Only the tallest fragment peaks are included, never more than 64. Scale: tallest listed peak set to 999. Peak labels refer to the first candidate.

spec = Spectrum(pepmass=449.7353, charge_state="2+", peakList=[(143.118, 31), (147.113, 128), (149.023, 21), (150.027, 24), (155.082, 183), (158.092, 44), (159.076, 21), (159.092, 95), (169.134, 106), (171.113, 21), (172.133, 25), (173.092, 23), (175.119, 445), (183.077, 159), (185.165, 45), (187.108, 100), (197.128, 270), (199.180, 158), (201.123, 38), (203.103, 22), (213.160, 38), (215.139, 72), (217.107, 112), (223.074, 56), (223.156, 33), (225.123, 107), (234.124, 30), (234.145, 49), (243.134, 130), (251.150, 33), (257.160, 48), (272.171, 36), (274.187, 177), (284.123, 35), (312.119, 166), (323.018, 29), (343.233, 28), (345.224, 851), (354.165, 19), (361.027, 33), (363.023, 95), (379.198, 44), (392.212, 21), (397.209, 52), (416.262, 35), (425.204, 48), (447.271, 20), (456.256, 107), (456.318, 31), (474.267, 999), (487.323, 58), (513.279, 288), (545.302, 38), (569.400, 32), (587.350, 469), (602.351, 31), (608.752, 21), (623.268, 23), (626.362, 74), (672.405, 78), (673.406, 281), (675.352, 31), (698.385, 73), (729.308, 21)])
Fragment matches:
mz,ion
175.119,y1
274.187,y2
345.224,y3
474.267,y4
587.350,y5
183.077,b2
312.119,b3
425.204,b4
158.092,y1-NH3
257.160,y2-NH3
456.256,y4-H2O
698.385,y6-H2O
155.082,a2
284.123,a3
397.209,a4
143.118,int AV-CO
171.113,int AV
215.139,int EL-CO
225.123,int EL-H2O
243.134,int EL
First choice: [-17.0265]-QAELEAVR
Certainty: near certain
Alternatives: n/a
Modifications: cyclisation to pyroglutamate on the N-terminus | Elemental formula: C38H63N11O14 | Calculated monoisotopic mass: 897.4556 Da | Error: +0.5 ppm | Share of listed intensity explained: 60% | Bond coverage: 6 of 7 | Species: Mus musculus | Stretches of unproven order: Q1-A2

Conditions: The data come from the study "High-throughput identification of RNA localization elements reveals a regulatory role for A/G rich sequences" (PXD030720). Organism(s): Mus musculus. Digestion: trypsin. These spectra were measured on Q Exactive HF. Processing: isotope clusters collapsed and converted to charge 1; other peaks left as measured.